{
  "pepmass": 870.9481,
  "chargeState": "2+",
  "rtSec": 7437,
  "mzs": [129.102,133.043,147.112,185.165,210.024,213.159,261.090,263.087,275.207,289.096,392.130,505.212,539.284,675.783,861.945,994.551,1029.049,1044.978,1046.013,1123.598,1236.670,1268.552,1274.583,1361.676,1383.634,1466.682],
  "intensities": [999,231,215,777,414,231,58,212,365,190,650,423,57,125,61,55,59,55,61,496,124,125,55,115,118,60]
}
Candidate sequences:
- MMELIEKDYDVVKK: firm, 99%
Calculated mass: 1739.8838 Da; Precursor mass error: -1.2 ppm; Matched intensity: 61%; Bond coverage: 8 of 13; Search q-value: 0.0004; Precursor neutral mass: 1739.882 Da; Order not shown by the fragments: K7-D10
Assignments:
129.102 y(1)-H2O
147.112 y(1)
261.090 int. ME
263.087 b(2)
275.207 y(2)
392.130 b(3)
505.212 b(4)
861.945 precursor-H2O++
994.551 y(8)
1123.598 y(9)
1236.670 y(10)
1268.552 b(10)
1466.682 b(12)

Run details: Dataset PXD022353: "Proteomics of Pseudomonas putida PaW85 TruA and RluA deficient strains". Biological source: Pseudomonas putida KT2440. The sample: strain: PaW85 (KT2440 isogenic); material: whole cells; genotype: wild type; medium: M9 glucose + casamino acids; time: mid-log phase. Proteins were cut into peptides with trypsin. Instrument = LTQ Orbitrap XL.